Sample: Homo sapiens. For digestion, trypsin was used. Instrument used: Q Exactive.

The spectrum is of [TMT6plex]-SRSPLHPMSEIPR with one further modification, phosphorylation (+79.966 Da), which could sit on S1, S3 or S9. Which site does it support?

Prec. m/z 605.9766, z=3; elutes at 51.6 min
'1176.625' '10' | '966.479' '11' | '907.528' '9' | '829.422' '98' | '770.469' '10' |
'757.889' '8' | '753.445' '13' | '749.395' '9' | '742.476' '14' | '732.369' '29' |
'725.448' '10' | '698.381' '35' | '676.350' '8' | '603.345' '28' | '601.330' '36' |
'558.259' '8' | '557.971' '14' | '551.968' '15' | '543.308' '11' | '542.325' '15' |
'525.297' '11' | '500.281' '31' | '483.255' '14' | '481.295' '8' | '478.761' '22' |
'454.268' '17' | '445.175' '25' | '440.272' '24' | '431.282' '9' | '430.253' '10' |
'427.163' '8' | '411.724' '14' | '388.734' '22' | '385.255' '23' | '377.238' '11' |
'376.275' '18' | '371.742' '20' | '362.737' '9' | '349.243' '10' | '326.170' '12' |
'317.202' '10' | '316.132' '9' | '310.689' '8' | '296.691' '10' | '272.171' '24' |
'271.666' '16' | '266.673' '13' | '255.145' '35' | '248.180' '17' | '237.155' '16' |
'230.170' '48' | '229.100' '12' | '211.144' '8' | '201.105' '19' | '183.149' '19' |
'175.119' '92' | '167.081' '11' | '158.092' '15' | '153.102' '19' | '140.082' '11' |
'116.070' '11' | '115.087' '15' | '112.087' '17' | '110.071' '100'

Looking at b2++ at 237.155 and b1+ at 317.202, the match is with S3, not with S1. Judged by y5+ at 601.330, y6+ at 732.369 and y7+ at 829.422, the fit is to S3 and not to S9. S3 is the modified position, so the peptide reads [TMT6plex]-SRS[Phospho]PLHPMSEIPR.

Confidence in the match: 0.99
Labelled peaks: [(110.07, "imm H"), (112.09, "imm R-NH3"), (158.09, "y1-NH3+"), (175.12, "y1+"), (183.15, "int. PL-CO"), (201.11, "int. PM-CO"), (211.14, "int. PL"), (229.10, "int. PM"), (230.17, "intact tag"), (237.16, "b2++"), (255.15, "y2-NH3+"), (271.67, "b3-H3PO4++"), (272.17, "y2+"), (316.13, "int. PMS"), (317.20, "b1+"), (385.26, "y3+"), (445.18, "int. PMSE"), (542.33, "b3-H3PO4+"), (558.26, "int. PMSEI"), (601.33, "y5+"), (732.37, "y6+"), (829.42, "y7+"), (966.48, "y8+"), (1176.63, "y10+")]